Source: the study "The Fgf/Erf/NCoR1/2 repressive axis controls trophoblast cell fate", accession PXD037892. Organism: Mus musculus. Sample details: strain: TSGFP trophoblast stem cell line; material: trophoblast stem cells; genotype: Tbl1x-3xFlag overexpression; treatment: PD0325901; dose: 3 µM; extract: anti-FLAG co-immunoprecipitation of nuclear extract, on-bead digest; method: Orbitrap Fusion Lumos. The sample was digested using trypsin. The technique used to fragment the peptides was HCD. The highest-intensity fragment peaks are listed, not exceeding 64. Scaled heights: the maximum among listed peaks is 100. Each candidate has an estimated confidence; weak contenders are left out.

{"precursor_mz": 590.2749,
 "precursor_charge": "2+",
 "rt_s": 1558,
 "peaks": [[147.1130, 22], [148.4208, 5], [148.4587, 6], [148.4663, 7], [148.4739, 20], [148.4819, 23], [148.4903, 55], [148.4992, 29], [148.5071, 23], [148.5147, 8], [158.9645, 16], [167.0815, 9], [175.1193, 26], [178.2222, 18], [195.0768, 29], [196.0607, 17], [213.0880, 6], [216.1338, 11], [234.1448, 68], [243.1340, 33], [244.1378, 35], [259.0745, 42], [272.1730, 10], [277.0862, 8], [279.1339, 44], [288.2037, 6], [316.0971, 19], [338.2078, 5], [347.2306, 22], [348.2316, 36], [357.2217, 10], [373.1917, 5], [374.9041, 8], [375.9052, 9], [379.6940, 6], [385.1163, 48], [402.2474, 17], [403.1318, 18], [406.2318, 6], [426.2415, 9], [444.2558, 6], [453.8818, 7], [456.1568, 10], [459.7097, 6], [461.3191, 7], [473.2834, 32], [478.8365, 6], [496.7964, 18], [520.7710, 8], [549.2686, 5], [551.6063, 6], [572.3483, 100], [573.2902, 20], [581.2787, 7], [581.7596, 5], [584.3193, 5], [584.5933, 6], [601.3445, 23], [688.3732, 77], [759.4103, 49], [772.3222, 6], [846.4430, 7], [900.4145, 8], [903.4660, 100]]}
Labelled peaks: 175.1193 is y1, 288.2037 is y2, 402.2474 is y3, 473.2834 is y4, 601.3445 is y5, 688.3732 is y6, 759.4103 is y7, 846.4430 is y8, 903.4660 is y9, 277.0862 is b2, 584.3193 is y5-17, 213.0880 is b2-64, 259.0745 is b2-18, 316.0971 is b3-18, 403.1318 is b4-18, 581.7596 is p-17^2
Candidate: EM[+15.9949]GSASQANIR (very high, 99%)
Formula: C45H78N16O19S | Theoretical neutral mass: 1178.5350 Da | Precursor error: +0.2 ppm | Matched intensity: 33% | Bonds covered: 9 of 10 | From protein: HEAT repeat-containing protein 1 (Heatr1, G3X9B1) | Measured neutral mass: 1178.535 Da